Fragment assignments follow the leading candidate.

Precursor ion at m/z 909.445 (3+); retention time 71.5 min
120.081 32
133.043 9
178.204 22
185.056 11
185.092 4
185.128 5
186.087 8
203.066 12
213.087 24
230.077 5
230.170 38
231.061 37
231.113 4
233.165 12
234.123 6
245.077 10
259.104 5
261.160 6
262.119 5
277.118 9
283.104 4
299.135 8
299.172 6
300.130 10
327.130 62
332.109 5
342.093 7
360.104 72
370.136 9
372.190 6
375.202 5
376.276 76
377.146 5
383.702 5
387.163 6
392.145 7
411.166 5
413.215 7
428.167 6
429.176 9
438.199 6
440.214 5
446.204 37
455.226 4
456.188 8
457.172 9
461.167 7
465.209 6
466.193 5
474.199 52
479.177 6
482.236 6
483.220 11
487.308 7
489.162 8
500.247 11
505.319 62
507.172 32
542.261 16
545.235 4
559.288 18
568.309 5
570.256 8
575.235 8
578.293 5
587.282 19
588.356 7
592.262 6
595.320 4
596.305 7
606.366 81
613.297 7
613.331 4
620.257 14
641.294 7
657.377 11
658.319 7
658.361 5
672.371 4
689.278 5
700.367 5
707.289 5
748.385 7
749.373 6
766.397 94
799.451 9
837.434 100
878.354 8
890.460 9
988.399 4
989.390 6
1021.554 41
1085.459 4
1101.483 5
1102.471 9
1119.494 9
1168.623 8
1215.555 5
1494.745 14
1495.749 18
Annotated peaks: 376.276 y1, 505.319 y2, 606.366 y3, 766.397 y4, 383.702 y4++, 837.434 y5, 1021.554 y7, 1168.623 y8, 1494.745 y11, 231.061 b2, 360.104 b3, 507.172 b4, 620.257 b5, 707.289 b6, 878.354 b8, 1119.494 b10, 487.308 y2-H2O, 588.356 y3-H2O, 748.385 y4-H2O, 749.373 y4-NH3, 890.460 y6-H2O, 342.093 b3-H2O, 489.162 b4-H2O, 689.278 b6-H2O, 988.399 b9-H2O, 989.390 b9-NH3, 1101.483 b10-H2O, 1102.471 b10-NH3, 1215.555 b11-NH3, 203.066 a2, 332.109 a3, 479.177 a4, 592.262 a5, 185.092 int(PD-CO), 185.128 int(IA), 186.087 int(GQ), 213.087 int(PD), 230.077 int(DN), 233.165 int(FL-CO), 234.123 int(NF-CO), 245.077 int(DE), 259.104 int(SNG), 261.160 int(FL), 262.119 int(NF), 277.118 int(EF), 299.172 int(GQL), 300.130 int(NGQ), 327.130 int(PDN), 372.190 int(LSNG), 375.202 int(NFI), 377.146 int(DNF), 387.163 int(SNGQ), 392.145 int(DEF), 413.215 int(NGQL), 440.214 int(LPDN), 474.199 int(PDNF), 587.282 int(PDNFI), 658.319 int(PDNFIA), 120.081 imm. F, 133.043 imm. C(cam), 230.170 cleaved tag, 1495.749 y11 13C
Sequences that fit: {"DDEFLSNGQLLPDNFIAAC(+57.02)TEK(+229.16)": "high, 99%"}
Mods: carbamidomethylation on C19 and a TMT 6/10/11-plex tag on K22
Molecular formula: C116[13C]4H185N28[15N]O41S
Monoisotopic mass: 2725.3108 Da
Share of listed intensity explained: 79%
Cleavages seen: 15 of 21
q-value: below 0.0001
Order not shown by the fragments: N7-G8, Q9-L10, P12-N14, I16-A17

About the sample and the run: Organism(s): Mus musculus. Digested with trypsin. Acquisition details: instrument Orbitrap Fusion Lumos, fragmentation HCD.